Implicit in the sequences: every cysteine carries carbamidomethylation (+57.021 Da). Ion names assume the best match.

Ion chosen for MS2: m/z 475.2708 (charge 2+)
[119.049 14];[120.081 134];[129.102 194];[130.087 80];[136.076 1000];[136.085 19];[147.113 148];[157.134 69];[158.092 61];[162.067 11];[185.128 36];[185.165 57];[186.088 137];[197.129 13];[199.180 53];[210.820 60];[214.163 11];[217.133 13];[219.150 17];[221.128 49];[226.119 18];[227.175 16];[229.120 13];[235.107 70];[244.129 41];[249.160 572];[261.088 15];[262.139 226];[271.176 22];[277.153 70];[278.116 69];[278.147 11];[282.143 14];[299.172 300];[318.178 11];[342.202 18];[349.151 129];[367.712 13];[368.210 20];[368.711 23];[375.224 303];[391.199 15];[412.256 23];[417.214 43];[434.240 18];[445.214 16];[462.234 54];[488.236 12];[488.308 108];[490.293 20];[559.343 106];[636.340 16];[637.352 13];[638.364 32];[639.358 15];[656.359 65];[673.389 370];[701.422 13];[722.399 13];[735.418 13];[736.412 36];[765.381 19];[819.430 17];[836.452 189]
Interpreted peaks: 147.113 y1, 262.139 y2, 375.224 y3, 488.308 y4, 559.343 y5, 673.389 y6, 836.452 y7, 277.153 b2, 391.199 b3, 462.234 b4, 129.102 y1-H2O, 130.087 y1-NH3, 244.129 y2-H2O, 656.359 y6-NH3, 819.430 y7-NH3, 249.160 a2, 434.240 a4, 157.134 AI-CO internal, 158.092 NA-CO internal, 185.128 AI internal, 186.088 NA internal, 199.180 IL-CO internal, 227.175 IL internal, 229.120 LD internal, 278.116 YN internal, 299.172 NAI internal, 342.202 ILD internal, 349.151 YNA internal, 412.256 NAIL internal, 136.076 immonium Y
Candidate: LYNAILDK (firm, 99%)
Modified residues: none
Chemical formula: C44H72N10O13
Monoisotopic mass: 948.5280 Da
Share of listed intensity explained: 84%
Cleavages seen: 7 of 7
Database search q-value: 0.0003
Observed mass: 948.527 Da
Residues the ladder does not order: none

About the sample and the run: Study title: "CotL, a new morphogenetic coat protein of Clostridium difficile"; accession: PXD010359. This one is from Clostridioides difficile 630. Sample details: strain: 630; material: spores; extract: total spore proteins, urea 8 M. Proteolytic enzyme: trypsin. Spectra were acquired by HCD fragmentation; the instrument was Q Exactive HF.